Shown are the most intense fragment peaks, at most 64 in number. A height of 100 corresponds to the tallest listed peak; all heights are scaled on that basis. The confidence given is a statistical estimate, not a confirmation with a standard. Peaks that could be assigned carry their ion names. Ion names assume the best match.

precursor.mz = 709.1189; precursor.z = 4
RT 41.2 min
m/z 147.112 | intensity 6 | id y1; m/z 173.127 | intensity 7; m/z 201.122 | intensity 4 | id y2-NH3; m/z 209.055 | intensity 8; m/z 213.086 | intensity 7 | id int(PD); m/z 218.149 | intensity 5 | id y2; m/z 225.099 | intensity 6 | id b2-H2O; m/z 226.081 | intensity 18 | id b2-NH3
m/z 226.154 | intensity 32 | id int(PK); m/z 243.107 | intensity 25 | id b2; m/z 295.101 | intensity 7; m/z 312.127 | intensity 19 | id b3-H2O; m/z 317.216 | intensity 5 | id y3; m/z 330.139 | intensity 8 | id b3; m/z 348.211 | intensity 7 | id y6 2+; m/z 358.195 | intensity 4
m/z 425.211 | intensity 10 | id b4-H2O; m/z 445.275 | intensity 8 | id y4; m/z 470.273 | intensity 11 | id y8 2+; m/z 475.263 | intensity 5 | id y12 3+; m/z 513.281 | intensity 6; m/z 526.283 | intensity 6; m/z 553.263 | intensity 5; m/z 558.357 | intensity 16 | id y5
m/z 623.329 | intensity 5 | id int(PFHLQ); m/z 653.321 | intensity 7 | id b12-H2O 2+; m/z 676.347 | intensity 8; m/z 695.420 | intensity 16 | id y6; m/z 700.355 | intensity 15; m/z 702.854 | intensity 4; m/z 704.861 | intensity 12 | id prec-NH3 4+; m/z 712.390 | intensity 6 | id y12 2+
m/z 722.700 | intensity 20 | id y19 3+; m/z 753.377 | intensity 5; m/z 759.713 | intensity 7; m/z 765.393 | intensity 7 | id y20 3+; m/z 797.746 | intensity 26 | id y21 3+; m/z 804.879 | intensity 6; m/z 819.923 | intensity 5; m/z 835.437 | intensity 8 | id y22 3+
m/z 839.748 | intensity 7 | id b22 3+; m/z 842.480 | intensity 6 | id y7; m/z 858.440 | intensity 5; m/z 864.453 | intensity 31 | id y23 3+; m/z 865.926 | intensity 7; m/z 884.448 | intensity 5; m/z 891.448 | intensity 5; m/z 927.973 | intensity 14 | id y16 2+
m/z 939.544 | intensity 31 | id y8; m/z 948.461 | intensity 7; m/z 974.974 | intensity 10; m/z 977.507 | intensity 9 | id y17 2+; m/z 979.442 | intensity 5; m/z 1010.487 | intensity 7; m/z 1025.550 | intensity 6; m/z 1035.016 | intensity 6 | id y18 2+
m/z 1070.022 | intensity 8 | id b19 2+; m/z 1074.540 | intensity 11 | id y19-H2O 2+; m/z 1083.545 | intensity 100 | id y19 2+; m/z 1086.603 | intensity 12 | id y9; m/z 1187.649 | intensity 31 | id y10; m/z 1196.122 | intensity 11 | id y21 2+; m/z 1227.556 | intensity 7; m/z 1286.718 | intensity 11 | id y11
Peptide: NQSLPKPDVSEQSHVTFPFHLQVAK [firm]
Modified residues: none | Elemental formula: C128H197N35O38 | Theoretical neutral mass: 2832.4559 Da | Order taken from the database: N1-Q2, S10-S13

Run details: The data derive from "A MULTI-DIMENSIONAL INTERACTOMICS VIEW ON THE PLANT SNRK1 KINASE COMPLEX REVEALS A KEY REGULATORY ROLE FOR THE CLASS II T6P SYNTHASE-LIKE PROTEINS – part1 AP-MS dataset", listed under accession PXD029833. Source species: Arabidopsis thaliana. The proteins had been digested by trypsin.